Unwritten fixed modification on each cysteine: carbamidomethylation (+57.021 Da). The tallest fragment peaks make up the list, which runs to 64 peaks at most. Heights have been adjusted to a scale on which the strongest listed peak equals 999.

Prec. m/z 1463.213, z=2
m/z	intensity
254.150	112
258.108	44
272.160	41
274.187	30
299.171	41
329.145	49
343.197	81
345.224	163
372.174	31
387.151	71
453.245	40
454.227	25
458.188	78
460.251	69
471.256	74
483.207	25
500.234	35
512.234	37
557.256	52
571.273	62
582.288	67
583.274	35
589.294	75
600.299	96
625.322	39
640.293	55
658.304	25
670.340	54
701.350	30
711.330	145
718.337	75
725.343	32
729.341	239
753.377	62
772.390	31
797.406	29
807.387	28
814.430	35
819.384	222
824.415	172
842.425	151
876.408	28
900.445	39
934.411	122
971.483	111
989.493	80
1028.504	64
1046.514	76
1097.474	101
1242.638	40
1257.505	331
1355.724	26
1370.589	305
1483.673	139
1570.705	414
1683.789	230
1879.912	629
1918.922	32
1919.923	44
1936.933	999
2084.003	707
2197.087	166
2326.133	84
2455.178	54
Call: ATVAQEEIFGPVLSIICYDTEEDAVR
Probability correct: 0.99
Modified residues: only the fixed ones
Molecular formula: C128H201N31O45S
Theoretical neutral mass: 2924.4114 Da
Cleavages seen: 21 of 25
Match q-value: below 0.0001
Neutral mass: 2924.411 Da
Stretches of unproven order: A1-V3, P11-V12, V25-R26
Peak annotations: 254.150 b3-H2O, 258.108 int. QE, 272.160 b3, 274.187 y2, 299.171 int. VAQ, 329.145 int. AQE, 343.197 b4, 345.224 y3, 372.174 int. EEI, 387.151 int. QEE, 453.245 b5-H2O, 454.227 b5-NH3, 458.188 int. AQEE, 460.251 y4, 471.256 b5, 500.234 int. QEEI, 582.288 b6-H2O, 583.274 b6-NH3, 589.294 y5, 600.299 b6, 701.350 a7, 711.330 b7-H2O, 718.337 y6, 729.341 b7, 814.430 a8, 819.384 y7, 824.415 b8-H2O, 842.425 b8, 934.411 y8, 971.483 b9-H2O, 989.493 b9, 1028.504 b10-H2O, 1046.514 b10, 1097.474 y9, 1242.638 b12, 1257.505 y10, 1355.724 b13, 1370.589 y11, 1483.673 y12, 1570.705 y13, 1683.789 y14, 1879.912 y16, 1918.922 y17-H2O, 1919.923 y17-H2O+i, 1936.933 y17, 2084.003 y18, 2197.087 y19, 2326.133 y20, 2455.178 y21

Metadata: The sample was sourced from Cupriavidus necator H16. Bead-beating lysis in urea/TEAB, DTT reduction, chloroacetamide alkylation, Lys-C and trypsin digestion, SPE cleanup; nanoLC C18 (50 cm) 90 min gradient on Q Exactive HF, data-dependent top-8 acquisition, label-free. Experimental condition: strain: H16 (DSM 428); genome: GCA_000009285.2; material: whole cells; setting: chemostat steady state; medium: minimal medium, ammonium limitation (fructose carbon source); dilution rate: 0.25 per hour. Protein cleavage by trypsin. Instrument: Q Exactive HF; fragmentation: HCD.